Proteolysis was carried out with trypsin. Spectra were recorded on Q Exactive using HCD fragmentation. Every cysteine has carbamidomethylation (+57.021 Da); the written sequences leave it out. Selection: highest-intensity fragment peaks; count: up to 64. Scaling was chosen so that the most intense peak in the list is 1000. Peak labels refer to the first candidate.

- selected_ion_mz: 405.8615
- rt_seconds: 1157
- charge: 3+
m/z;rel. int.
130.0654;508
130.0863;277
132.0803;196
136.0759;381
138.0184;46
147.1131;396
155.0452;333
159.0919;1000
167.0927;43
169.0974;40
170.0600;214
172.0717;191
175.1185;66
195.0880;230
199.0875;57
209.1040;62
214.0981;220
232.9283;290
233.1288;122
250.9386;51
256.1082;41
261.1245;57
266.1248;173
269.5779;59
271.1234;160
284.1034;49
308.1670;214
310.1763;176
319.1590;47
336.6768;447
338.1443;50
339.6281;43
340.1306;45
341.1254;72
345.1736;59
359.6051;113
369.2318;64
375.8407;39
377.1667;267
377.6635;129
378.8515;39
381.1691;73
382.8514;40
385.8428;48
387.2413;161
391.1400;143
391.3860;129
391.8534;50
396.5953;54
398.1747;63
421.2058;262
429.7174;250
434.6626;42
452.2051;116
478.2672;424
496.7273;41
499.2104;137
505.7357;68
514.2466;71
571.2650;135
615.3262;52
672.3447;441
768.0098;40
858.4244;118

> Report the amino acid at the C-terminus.
Lysine, written K.

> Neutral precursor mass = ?
1214.563 Da, which is the difference m/z − 1.00728 multiplied by 3.

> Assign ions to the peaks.
130.0863 → y1-NH3
136.0759 → Y immonium
147.1131 → y1
155.0452 → b2-NH3
159.0919 → W immonium
167.0927 → internal-GH-CO
169.0974 → internal-AP
172.0717 → b2
195.0880 → internal-GH
209.1040 → internal-HA
233.1288 → internal-PY-CO
261.1245 → internal-PY
266.1248 → internal-GHA
308.1670 → y5^2+
310.1763 → y2
336.6768 → y6^2+
341.1254 → b3-NH3
381.1691 → internal-WGH
421.2058 → y7-NH3^2+
429.7174 → y7^2+
452.2051 → internal-WGHA
478.2672 → y4
514.2466 → y8-NH3^2+
571.2650 → y9-NH3^2+
615.3262 → y5
672.3447 → y6
858.4244 → y7

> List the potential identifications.
GNWWGHAPYK (confidence 0.99)

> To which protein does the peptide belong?
Cysteine-rich secretory protein LCCL domain-containing 1 (CRISPLD1, Q9H336), residues 210 to 219.

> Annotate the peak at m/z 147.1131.
m/z 147.1131 corresponds to y1, i.e. the last residue (K), charge 1+.

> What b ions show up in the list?
b2.